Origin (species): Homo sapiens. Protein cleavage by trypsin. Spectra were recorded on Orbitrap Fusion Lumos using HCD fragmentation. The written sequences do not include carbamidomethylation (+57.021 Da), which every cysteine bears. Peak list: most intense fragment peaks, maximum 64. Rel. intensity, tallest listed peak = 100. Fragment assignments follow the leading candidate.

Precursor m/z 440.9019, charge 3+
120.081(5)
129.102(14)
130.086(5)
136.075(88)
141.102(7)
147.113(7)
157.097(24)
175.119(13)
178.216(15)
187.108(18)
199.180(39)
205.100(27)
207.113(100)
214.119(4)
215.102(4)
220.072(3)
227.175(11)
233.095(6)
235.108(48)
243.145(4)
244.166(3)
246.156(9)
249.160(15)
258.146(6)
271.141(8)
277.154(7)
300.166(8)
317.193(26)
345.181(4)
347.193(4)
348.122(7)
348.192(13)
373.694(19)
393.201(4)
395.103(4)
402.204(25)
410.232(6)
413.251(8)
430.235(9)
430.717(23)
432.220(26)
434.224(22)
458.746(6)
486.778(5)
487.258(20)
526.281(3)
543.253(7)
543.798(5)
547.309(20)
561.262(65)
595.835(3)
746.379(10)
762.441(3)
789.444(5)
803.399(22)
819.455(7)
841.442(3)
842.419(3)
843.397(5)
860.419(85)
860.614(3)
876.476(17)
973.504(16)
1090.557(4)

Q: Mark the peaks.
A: 175.12 is y1 | 246.16 is y2 | 317.19 is y3 | 432.22 is y4 | 561.26 is y5 | 803.40 is y6 | 402.20 is y6^2+ | 860.42 is y7 | 430.72 is y7^2+ | 973.50 is y8 | 487.26 is y8^2+ | 543.80 is y9^2+ | 235.11 is b2 | 348.19 is b3 | 300.17 is y3-NH3 | 543.25 is y5-H2O | 393.20 is y6-H2O^2+ | 843.40 is y7-NH3 | 207.11 is a2 | 199.18 is internal-LL-CO | 227.18 is internal-LL | 249.16 is internal-YL-CO | 277.15 is internal-YL | 413.25 is internal-LGK(gg) | 136.08 is immonium Y

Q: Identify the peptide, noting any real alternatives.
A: AYLLGK(gg)EDAAR
Certainty: 0.99

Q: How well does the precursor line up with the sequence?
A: Since the calculated m/z is 440.9017, the error works out to +0.4 ppm.

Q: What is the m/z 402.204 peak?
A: Identity of m/z 402.204: y6^2+ - the last 6 residues (KEDAAR), charge 2+.

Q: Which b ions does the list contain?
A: b2 and b3.

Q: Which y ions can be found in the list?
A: y1, y2, y3, y4, y5, y6, y7, y8 and y9.